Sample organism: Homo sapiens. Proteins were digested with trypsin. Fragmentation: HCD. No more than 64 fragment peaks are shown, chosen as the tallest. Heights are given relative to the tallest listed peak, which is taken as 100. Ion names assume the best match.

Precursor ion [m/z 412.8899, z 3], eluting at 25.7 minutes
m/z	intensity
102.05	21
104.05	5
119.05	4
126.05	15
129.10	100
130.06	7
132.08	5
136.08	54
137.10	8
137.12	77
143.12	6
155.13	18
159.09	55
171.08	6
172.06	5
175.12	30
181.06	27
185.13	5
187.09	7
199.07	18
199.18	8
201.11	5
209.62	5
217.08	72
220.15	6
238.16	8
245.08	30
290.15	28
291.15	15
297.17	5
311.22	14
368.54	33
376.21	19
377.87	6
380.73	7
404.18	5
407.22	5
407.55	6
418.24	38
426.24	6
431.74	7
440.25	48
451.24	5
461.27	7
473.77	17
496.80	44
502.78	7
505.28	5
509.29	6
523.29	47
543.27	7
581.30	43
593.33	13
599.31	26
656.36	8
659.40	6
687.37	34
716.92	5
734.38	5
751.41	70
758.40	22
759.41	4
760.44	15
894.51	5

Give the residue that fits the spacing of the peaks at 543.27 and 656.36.
The difference is 113.09, which corresponds to leucine or isoleucine (L/I), residue mass 113.08.

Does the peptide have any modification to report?
None to report.

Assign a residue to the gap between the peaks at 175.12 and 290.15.
Gap of 115.03 observed, consistent with residue mass 115.03 for aspartate (D).

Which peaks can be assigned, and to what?
175.12 (y1), 290.15 (y2), 418.24 (y3), 209.62 (y3 2+), 581.30 (y4), 291.15 (y4 2+), 751.41 (y6), 376.21 (y6 2+), 440.25 (y7 2+), 496.80 (y8 2+), 245.08 (b2), 543.27 (b5), 656.36 (b6), 201.11 (y3-NH3 2+), 734.38 (y6-NH3), 431.74 (y7-NH3 2+), 217.08 (a2), 407.22 (parent-NH3 3+), 102.05 (E immonium), 136.08 (Y immonium), 407.55 (parent-NH3 3+ 13C)

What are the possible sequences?
  DELKGIYKDR [99%]

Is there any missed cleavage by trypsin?
Yes; the enzyme missed 2, after K4 and K8.

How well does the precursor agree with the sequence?
The error is -2.5 ppm, given a calculated m/z of 412.8909.

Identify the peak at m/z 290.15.
The peak at m/z 290.15 is assigned to y2, which represents the last 2 residues (DR), charge 1+.